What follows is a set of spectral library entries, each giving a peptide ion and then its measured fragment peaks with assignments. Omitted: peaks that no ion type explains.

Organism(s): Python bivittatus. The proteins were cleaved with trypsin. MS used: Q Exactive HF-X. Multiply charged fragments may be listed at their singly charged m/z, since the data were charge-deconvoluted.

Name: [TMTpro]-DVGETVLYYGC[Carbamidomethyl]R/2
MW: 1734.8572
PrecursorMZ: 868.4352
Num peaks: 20
136.076 74 Y immonium
175.119 94 y1
305.215 50 whole tag
375.145 38 y3-NH3
392.171 26 y3
420.241 171 b1
538.208 39 y4-NH3
555.235 37 y4
705.374 43 b4
718.299 39 y5
806.422 68 b5
831.382 37 y6
887.481 46 b6-H2O
905.494 111 b6
1018.575 74 b7
1031.498 70 y8
1181.638 32 b8
1217.562 80 y10
1316.631 278 y11
1735.864 999 precursor
Probability correct: 0.99

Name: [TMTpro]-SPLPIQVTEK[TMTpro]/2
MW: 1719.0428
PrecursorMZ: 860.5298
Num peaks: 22
183.149 164 int(PL-CO)
211.144 99 int(PL)
305.214 349 whole tag
339.202 233 int(PIQ)
364.251 153 a1
392.246 992 b1
438.271 94 int(PIQV)
451.320 582 y1
574.388 342 a3
580.362 232 y2
602.383 803 b3
681.410 518 y3
780.480 268 y4
784.527 81 a5
812.521 226 b5
891.512 94 y5-NH3
908.538 250 y5
940.580 167 b6
1039.647 142 b7
1118.674 889 y7
1328.814 337 y9
1720.050 999 precursor
Probability correct: 0.99

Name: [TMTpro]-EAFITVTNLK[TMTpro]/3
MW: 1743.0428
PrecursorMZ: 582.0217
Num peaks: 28
120.081 189 F immonium
173.129 119 int(TV-CO)
183.113 38 int(TV-H2O)
197.129 87 int(IT-H2O)
201.123 75 int(TV)
215.139 22 int(IT)
216.098 88 int(TN)
305.214 73 whole tag
434.257 151 b1
451.320 670 y1
505.294 371 b2
564.404 279 y2
624.368 96 a3
652.363 999 b3
661.421 90 y3-NH3
678.447 193 y3
737.452 50 a4
762.468 105 y4-NH3
765.447 445 b4
779.495 199 y4
848.484 619 b5-H2O
861.538 28 y5-NH3
866.495 259 b5
878.564 27 y5
947.552 31 b6-H2O
962.584 24 y6-NH3
1048.602 22 b7-H2O
1066.611 36 b7
Probability correct: 0.99

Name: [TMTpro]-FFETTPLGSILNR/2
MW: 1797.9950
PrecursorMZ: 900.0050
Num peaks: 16
175.119 72 y1
305.214 65 whole tag
424.288 56 a1
452.283 125 b1
599.352 41 b2
728.394 61 b3
829.441 41 b4
852.494 27 y8-NH3
869.521 109 y8
912.479 34 b5-H2O
930.489 87 b5
970.569 41 y9
1071.616 97 y10
1200.661 69 y11
1347.727 151 y12
1799.001 999 precursor
Probability correct: 0.99

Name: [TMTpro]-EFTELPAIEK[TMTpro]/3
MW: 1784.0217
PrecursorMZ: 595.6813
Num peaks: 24
120.081 52 F immonium
141.102 231 int(PA-CO)
169.097 394 int(PA)
282.181 76 int(LPA)
305.214 64 whole tag
411.224 25 int(ELPA)
434.257 201 b1
451.320 378 y1
562.352 73 y2-H2O
580.362 534 y2
581.326 145 b2
654.378 25 a3
664.362 212 b3-H2O
682.373 189 b3
693.446 286 y3
764.483 188 y4
783.421 137 a4
793.404 132 b4-H2O
811.415 999 b4
861.536 269 y5
896.505 76 a5
924.499 376 b5
1021.552 25 b6
1092.590 56 b7
Probability correct: 0.99